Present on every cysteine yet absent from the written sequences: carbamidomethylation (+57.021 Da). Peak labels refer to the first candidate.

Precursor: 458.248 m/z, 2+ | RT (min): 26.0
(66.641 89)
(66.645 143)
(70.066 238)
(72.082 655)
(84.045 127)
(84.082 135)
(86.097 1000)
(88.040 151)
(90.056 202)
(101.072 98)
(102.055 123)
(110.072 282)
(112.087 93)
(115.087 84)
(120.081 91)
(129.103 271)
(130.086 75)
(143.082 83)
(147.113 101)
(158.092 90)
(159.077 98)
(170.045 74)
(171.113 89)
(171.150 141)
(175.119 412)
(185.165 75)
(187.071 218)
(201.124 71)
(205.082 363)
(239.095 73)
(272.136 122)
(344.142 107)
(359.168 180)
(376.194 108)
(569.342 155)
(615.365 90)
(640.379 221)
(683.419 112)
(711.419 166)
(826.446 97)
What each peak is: 90.056: y1; 205.082: y2; 569.342: b5; 640.379: b6; 711.419: b7; 826.446: b8; 187.071: y2-H2O; 683.419: a7; 86.097: immonium L/I; 88.040: immonium D; 112.087: immonium R-NH3
Best hit: LRDLAAADA, 0.98
PTMs: none; Molecular formula: C38H66N12O14; Bonds covered: 4 of 8; Protein: Xylulose kinase (xylB, A1B410); Protein positions: 477-485; Precursor neutral mass: 914.481 Da

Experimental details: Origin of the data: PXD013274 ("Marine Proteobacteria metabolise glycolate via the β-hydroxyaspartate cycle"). The analysed material came from Paracoccus denitrificans PD1222. Conditions of this sample: strain: PD1222; material: cells; time: mid-exponential phase; extract: SDS lysate, tryptic peptides (SP3). Proteins were digested with trypsin. The peptides were measured on Q Exactive.